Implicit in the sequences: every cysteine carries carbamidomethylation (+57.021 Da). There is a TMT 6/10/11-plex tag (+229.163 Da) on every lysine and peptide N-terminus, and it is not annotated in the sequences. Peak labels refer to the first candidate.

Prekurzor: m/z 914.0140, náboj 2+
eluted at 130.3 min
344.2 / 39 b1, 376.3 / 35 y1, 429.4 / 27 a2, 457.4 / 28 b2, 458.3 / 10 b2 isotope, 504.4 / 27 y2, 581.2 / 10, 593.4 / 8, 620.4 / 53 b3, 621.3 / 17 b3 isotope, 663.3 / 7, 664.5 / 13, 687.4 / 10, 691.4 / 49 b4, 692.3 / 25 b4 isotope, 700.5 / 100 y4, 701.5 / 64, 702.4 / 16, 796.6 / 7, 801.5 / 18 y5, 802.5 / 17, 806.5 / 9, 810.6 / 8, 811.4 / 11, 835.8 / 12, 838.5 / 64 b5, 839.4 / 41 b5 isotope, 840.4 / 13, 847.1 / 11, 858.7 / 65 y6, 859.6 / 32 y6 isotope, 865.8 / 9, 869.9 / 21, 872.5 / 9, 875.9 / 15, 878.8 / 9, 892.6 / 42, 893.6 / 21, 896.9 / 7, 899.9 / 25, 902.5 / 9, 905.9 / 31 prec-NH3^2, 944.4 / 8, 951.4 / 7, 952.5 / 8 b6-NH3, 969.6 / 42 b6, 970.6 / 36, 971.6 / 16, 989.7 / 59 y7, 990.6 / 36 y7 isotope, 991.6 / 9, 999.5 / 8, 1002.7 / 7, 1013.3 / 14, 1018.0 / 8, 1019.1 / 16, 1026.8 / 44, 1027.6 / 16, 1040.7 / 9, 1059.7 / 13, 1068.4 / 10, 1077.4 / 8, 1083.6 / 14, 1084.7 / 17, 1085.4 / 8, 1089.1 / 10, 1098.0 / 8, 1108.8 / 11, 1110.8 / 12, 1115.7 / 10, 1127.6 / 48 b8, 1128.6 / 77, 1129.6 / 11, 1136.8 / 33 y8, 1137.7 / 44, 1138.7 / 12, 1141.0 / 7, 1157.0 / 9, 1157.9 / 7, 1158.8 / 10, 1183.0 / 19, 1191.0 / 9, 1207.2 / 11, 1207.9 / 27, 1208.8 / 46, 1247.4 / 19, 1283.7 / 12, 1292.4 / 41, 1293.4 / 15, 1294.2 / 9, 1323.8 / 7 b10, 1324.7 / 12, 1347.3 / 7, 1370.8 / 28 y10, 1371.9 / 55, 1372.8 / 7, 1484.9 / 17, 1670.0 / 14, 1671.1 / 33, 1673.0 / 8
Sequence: NIYAFMGTPVQK, near certain, 99%
Mods: only the fixed ones
Monoisotopic mass: 1826.0166 Da
Precursor error: -1.7 ppm
Intensity explained: 43%
Cleavages seen: 10 of 11
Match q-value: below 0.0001
Protein: Proliferation marker protein Ki-67 (MKI67, P46013)
Position in protein: 1550-1561
Organism: Homo sapiens
Neutral mass: 1826.013 Da

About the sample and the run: Species: Homo sapiens. The enzyme used for digestion was trypsin. The mass spectrometer used was Orbitrap Fusion, with CID as the fragmentation method. MS2 resolution: low (0.5 m/z tolerance).